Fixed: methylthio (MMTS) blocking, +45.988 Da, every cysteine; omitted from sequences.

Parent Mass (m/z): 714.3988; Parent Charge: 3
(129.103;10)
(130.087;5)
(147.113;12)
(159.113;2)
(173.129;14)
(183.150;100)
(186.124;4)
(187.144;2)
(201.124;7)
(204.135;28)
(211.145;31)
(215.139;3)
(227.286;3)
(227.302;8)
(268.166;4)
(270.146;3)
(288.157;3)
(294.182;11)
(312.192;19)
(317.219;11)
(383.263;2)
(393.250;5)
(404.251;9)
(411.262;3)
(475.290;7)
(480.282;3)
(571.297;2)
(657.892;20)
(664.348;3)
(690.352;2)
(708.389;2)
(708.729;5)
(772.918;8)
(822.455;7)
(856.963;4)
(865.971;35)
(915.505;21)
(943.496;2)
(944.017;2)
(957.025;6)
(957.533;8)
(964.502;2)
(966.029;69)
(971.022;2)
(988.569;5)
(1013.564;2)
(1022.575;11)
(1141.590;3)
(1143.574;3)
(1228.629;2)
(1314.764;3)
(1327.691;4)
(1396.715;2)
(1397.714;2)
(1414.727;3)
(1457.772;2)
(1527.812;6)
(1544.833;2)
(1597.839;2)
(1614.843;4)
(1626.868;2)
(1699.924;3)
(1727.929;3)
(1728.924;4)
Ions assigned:
- y1, 147.113
- y2, 204.135
- y3, 317.219
- y3²⁺, 159.113
- y4, 404.251
- y5, 475.290
- y10, 988.569
- y13²⁺, 657.892
- y15, 1544.833
- y15²⁺, 772.918
- y16²⁺, 822.455
- y17²⁺, 865.971
- y18²⁺, 915.505
- y19²⁺, 966.029
- y20²⁺, 1022.575
- b2, 211.145
- b3, 312.192
- b4, 411.262
- y1-H2O, 129.103
- y1-NH3, 130.087
- y2-H2O, 186.124
- y15-NH3, 1527.812
- y16-NH3, 1626.868
- y17-H2O²⁺, 856.963
- y19-H2O²⁺, 957.025
- y20-H2O²⁺, 1013.564
- b3-H2O, 294.182
- b4-H2O, 393.250
- b5-H2O, 480.282
- a2, 183.150
- a4, 383.263
- p-NH3³⁺, 708.729
- int(TV-CO), 173.129
- int(IT-CO), 187.144
- int(TV), 201.124
- int(IT), 215.139
- int(TVS-H2O), 270.146
- int(TVS), 288.157
- y19-H2O²⁺+i, 957.533
Suggested sequence: PITVSVDDGIRPTTTLASLGK
Estimated confidence: 0.99
Not ruled out: nothing close
Formula: C93H161N25O32
Calculated mass: 2140.1739 Da
Share of listed intensity explained: 88%
Bond coverage: 13 of 20
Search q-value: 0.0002
Species: Arabidopsis thaliana
Order taken from the database: G9-R11, P12-L16

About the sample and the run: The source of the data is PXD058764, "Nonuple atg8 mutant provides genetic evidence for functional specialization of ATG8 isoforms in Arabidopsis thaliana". The sample under study is from Arabidopsis thaliana. Recorded for this sample: strain: Col-0; material: seedlings, 7-day-old; extract: streptavidin pull-down of biotinylated proteins, on-bead trypsin digest. Digestion protease: trypsin. Fragmentation: HCD; instrument: Orbitrap Exploris 480.